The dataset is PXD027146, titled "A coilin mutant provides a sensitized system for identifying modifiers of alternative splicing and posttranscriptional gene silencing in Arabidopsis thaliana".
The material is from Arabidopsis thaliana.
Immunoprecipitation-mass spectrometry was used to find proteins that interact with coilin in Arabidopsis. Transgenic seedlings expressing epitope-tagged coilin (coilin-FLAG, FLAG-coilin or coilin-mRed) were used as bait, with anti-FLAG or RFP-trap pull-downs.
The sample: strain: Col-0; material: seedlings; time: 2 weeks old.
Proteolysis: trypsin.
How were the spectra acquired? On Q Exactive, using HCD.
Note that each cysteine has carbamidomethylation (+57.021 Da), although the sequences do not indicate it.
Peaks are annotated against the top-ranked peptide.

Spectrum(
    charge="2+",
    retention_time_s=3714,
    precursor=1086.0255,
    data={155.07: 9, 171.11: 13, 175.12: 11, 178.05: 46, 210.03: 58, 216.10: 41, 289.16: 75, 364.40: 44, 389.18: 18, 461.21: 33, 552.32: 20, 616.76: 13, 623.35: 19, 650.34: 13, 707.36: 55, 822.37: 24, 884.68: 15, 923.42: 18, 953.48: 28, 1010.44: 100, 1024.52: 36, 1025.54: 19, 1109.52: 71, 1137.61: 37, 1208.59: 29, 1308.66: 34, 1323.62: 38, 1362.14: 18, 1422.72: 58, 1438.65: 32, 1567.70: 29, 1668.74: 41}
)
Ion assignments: y1 175.12 | y4 552.32 | y5 623.35 | y8 953.48 | y9 1024.52 | y10 1137.61 | y12 1308.66 | y13 1422.72
Call: LMSCGTVNGNLAGCIAYLTR
Match confidence: 90%
Other contenders: none close
Mods: only the fixed ones; Precursor error: +1.4 ppm; Explained intensity: 22%; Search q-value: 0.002; Precursor neutral mass: 2170.036 Da; Stretches of unproven order: L1-V7, G9-N10, G13-I15, Y17-T19